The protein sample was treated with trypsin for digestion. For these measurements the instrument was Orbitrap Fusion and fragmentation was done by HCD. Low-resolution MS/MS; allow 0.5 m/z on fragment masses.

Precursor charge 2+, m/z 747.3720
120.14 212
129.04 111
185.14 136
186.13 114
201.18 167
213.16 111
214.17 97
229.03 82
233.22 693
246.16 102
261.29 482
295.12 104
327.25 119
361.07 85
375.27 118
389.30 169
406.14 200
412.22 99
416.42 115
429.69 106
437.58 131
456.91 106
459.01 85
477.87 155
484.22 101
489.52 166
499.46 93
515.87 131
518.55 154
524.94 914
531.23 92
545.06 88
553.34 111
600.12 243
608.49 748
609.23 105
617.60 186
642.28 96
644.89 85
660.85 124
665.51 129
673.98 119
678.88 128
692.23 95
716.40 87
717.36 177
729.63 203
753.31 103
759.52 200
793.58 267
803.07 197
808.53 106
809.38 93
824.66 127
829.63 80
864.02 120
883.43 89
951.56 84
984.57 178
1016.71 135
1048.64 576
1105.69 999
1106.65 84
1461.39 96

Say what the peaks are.
246.16 = y2 +AR; 416.42 = y4 +AV; 793.58 = y7 +DFD; 951.56 = y9 +GT; 1048.64 = y10 +P; 524.94 = y10 2+; 1105.69 = y11 +G; 553.34 = y11 2+; 617.60 = y12 2+ +Q; 673.98 = y13 2+ +L; 261.29 = b2 +FL; 389.30 = b3 +Q; 327.25 = y3-H2O; 608.49 = y12-H2O 2+; 233.22 = a2; 1106.65 = y11 M+1

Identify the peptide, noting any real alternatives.
  FLQGPGTDFDAVAR, high, 99%

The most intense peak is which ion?
m/z 1105.69 is labelled y11, which refers to the last 11 residues (GPGTDFDAVAR), charge 1+.

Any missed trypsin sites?
Count: 0.

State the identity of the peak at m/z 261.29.
mz=261.29; ion=b2; description=the first 2 residues (FL), charge 1+